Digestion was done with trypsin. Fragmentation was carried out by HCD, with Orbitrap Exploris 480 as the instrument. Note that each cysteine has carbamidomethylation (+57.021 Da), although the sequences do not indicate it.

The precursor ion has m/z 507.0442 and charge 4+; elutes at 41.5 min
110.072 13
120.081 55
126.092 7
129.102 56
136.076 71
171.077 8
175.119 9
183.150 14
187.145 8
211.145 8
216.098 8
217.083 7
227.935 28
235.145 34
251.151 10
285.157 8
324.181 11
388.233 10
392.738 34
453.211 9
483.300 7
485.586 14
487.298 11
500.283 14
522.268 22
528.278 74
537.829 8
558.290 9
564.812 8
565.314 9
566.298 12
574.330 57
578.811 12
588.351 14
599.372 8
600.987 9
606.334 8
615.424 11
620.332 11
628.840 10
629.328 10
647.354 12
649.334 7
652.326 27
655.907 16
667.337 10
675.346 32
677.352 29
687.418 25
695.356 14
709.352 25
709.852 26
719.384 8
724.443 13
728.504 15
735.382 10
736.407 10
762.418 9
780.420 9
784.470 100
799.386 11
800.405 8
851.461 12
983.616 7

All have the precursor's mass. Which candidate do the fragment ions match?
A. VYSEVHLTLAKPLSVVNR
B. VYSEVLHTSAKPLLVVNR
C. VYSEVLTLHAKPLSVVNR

A, sequence VYSEVHLTLAKPLSVVNR. Matches (b and y ions) = 13 for A, 7 for B and 11 for C.

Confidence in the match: almost certain
Peak annotations: 784.470 y7, 136.076 imm. Y, 574.330 y5, 235.145 a2, 392.738 y7++, 687.418 y6, 655.907 y12++, 588.351 y16+++, 724.443 y13++, 110.072 imm. H, 487.298 y4, 388.233 y3, 175.119 y1, 453.211 internal SEVH, 599.372 y11++, 983.616 y9, 483.300 y13+++